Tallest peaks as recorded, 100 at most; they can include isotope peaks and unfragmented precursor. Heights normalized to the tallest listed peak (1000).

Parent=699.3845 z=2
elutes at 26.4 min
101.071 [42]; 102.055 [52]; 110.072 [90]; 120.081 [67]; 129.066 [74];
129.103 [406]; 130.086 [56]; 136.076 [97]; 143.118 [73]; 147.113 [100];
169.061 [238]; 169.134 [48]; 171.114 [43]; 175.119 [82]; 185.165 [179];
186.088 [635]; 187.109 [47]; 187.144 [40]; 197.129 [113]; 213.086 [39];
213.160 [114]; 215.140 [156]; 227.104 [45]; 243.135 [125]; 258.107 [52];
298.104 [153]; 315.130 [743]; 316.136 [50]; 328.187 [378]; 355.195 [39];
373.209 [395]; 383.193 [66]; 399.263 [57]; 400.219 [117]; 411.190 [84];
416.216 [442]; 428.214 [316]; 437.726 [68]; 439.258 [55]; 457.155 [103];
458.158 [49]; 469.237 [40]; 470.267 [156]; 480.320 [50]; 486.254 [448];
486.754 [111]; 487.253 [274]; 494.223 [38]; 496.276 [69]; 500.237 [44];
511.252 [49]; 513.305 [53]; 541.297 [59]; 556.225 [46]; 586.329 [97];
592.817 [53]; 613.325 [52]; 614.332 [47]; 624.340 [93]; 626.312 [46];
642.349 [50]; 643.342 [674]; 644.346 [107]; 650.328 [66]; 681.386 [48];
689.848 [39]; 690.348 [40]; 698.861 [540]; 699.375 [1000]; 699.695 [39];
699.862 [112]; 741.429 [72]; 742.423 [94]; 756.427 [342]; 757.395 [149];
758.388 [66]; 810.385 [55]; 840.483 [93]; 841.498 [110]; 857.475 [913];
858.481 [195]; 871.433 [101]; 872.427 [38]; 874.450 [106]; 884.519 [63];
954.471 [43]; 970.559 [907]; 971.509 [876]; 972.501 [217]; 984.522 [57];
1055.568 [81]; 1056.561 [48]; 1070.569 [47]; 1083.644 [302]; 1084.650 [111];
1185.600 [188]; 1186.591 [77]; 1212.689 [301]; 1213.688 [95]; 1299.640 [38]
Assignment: GQEIITIGVNPEK (confidence 0.99)
PTMs: none; Elemental formula: C61H104N16O21; Theoretical neutral mass: 1396.7562 Da; Taxon: Methanococcus maripaludis; Order taken from the database: G1-Q2, G8-N10, P11-E12
Ions assigned: [(857.475, "y8"), (970.559, "y9"), (315.130, "b3"), (643.342, "y6"), (186.088, "b2"), (129.103, "y1-H2O"), (373.209, "y3"), (756.427, "y7"), (428.214, "b4"), (1083.644, "y10"), (1212.689, "y11"), (169.061, "b2-NH3"), (858.481, "y8+i"), (215.140, "internal IT"), (298.104, "b3-NH3"), (243.135, "internal EI"), (400.219, "a4"), (197.129, "internal IT-H2O"), (1084.650, "y10+i"), (644.346, "y6+i"), (147.113, "y1"), (1213.688, "y11+i"), (624.340, "b6-H2O"), (411.190, "b4-NH3"), (143.118, "internal IG-CO"), (541.297, "b5"), (130.086, "y1-NH3"), (513.305, "a5"), (258.107, "internal QE"), (102.055, "imm(E)"), (642.349, "b6"), (316.136, "b3+i"), (626.312, "y6-NH3"), (227.104, "internal PE"), (171.114, "internal IG"), (101.071, "imm(Q)"), (187.144, "internal IT-CO"), (469.237, "y4-H2O"), (355.195, "y3-H2O")]
Probably mixed in: VIDVPPQEMITR, 2+, precursor 699.38. Ions: y1 175.119, b2 213.160, b3 328.187, y7 874.450, y9 1070.569, y10 1185.600

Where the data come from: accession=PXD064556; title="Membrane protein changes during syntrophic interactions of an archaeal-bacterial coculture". Species in the dataset: Nitratidesulfovibrio vulgaris str. Hildenborough and Methanococcus maripaludis S2. The sample was digested using trypsin. Recorded with HCD fragmentation (instrument: Orbitrap Exploris 480).